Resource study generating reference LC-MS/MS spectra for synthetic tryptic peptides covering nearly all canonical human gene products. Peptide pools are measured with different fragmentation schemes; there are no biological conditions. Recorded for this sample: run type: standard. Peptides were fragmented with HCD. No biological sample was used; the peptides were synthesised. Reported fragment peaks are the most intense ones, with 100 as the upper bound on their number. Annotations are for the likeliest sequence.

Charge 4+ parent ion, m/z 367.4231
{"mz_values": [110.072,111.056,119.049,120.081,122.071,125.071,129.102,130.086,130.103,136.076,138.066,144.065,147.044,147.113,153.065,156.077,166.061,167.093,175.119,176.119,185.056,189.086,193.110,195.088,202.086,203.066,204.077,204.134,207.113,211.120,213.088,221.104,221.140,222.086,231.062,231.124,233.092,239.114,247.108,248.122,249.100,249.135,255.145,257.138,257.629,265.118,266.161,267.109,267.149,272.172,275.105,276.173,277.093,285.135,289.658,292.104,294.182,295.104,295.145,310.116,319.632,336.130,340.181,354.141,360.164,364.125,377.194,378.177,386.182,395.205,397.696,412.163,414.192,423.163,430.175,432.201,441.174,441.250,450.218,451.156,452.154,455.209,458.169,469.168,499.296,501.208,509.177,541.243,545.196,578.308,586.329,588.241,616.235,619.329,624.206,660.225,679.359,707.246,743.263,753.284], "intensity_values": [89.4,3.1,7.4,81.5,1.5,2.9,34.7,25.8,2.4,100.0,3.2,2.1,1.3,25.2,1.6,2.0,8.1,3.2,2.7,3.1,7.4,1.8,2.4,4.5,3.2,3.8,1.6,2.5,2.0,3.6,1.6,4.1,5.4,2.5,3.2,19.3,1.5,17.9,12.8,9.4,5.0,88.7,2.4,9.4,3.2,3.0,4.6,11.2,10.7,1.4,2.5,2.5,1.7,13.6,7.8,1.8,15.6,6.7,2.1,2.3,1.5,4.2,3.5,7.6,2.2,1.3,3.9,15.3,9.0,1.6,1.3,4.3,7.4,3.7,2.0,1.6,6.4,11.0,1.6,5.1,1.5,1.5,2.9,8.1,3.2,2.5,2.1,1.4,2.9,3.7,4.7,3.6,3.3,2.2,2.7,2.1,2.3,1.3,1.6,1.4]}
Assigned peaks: 147.113 is y1 | 294.182 is y2 | 441.250 is y3 | 578.308 is y4 | 289.658 is y4++ | 679.359 is y5 | 340.181 is y5++ | 397.696 is y6++ | 455.209 is y7++ | 266.161 is b2 | 395.205 is b3 | 129.102 is y1-H2O | 130.086 is y1-NH3 | 276.173 is y2-H2O | 249.135 is b2-NH3 | 125.071 is b2-NH3++ | 377.194 is b3-H2O | 378.177 is b3-NH3 | 541.243 is b4-NH3 | 203.066 is DD-CO internal | 211.120 is TH-CO internal | 221.104 is TH-H2O internal | 231.062 is DD internal | 239.114 is TH internal | 249.100 is HE-H2O internal | 257.138 is HF-CO internal | 267.109 is HE internal | 267.149 is FF-CO internal | 285.135 is HF internal | 295.145 is FF internal | 336.130 is DTH-H2O internal | 354.141 is DTH internal | 386.182 is THF internal | 412.163 is HEY-H2O internal | 430.175 is HEY internal | 432.201 is HFF internal | 469.168 is DDTH internal | 501.208 is DTHF internal | 545.196 is HEYD internal | 110.072 is immonium H | 120.081 is immonium F | 136.076 is immonium Y
Best match: KHEYDDTHFFK
Posterior probability: 99%
Other candidates: none
PTMs: none | Theoretical neutral mass: 1465.6626 Da | Error: +0.5 ppm | Share of listed intensity explained: 76% | Residues the ladder does not order: K1-H2